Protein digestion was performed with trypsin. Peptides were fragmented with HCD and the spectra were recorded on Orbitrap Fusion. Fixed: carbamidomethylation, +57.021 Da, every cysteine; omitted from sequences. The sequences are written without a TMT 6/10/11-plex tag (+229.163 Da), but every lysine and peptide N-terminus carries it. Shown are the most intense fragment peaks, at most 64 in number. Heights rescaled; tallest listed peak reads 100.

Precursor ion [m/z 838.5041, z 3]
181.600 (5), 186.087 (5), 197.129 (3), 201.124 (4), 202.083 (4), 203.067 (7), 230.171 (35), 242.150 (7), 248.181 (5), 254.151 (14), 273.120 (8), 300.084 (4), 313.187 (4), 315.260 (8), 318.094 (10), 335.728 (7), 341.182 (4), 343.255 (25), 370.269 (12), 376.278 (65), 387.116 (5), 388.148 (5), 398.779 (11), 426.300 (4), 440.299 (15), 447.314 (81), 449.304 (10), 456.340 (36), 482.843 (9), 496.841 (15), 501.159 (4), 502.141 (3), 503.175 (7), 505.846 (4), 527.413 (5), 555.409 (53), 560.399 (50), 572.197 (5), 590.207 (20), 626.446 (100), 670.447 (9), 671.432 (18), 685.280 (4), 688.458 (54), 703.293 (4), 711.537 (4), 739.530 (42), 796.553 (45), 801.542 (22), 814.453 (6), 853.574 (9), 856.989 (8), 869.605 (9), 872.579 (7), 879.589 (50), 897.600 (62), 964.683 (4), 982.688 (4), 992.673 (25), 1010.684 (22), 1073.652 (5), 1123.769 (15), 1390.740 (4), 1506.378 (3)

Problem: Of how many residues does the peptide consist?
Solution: The peptide has 20 residues.

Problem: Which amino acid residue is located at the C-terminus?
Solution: K (lysine).

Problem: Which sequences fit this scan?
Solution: LLVALGTLISDDSNAIQLAK, probability 0.99

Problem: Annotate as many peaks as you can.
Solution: 376.28 is y1, 447.31 is y2, 560.40 is y3, 688.46 is y4, 801.54 is y5, 872.58 is y6, 1073.65 is y8, 1390.74 is y11, 343.26 is b1, 456.34 is b2, 555.41 is b3, 626.45 is b4, 739.53 is b5, 796.55 is b6, 897.60 is b7, 1010.68 is b8, 1123.77 is b9, 670.45 is y4-H2O, 671.43 is y4-NH3, 879.59 is b7-H2O, 992.67 is b8-H2O, 315.26 is a1, 527.41 is a3, 711.54 is a5, 869.61 is a7, 982.69 is a8, 186.09 is int. NA, 201.12 is int. IS, 202.08 is int. SN, 203.07 is int. SD, 242.15 is int. IQ, 273.12 is int. SNA, 300.08 is int. SDD-H2O, 313.19 is int. AIQ, 318.09 is int. SDD, 388.15 is int. DSNA, 230.17 is whole tag

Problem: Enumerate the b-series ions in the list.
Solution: b1, b2, b3, b4, b5, b6, b7, b8 and b9.